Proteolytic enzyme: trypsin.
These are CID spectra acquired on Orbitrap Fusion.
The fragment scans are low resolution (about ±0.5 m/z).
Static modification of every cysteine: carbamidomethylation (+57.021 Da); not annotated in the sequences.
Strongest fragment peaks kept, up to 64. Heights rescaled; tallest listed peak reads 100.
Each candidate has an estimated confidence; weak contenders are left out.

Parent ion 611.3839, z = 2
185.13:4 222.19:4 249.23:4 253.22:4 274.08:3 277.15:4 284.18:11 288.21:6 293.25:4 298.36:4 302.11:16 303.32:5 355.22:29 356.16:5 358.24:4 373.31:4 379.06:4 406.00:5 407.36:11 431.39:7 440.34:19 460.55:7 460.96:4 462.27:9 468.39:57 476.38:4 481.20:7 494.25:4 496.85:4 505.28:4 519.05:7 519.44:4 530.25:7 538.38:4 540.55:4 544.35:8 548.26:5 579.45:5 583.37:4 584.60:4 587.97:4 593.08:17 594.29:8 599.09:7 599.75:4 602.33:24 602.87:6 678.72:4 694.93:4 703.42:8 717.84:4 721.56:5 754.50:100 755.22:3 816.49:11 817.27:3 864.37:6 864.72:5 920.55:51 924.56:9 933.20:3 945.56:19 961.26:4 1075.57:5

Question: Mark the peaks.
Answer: y_3 +QQR = 431.39 | y_4 +L = 544.35 | y_6 +PL = 754.50 | y_8 +GI = 924.56 | y_9^2 +I = 519.44 | b_2 +AL = 185.13 | b_3 +I = 298.36 | b_4 +G = 355.22 | b_5 +I = 468.39 | a_5 = 440.34 | prec-18^2 = 602.33 | b_4 isotope = 356.16

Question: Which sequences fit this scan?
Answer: ALIGIPLLQQR (very strong, 99%)

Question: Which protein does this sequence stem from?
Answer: Poly A polymerase head domain-containing protein (AB1Y20_015964, A0AB34K2J7), residues 978 to 988.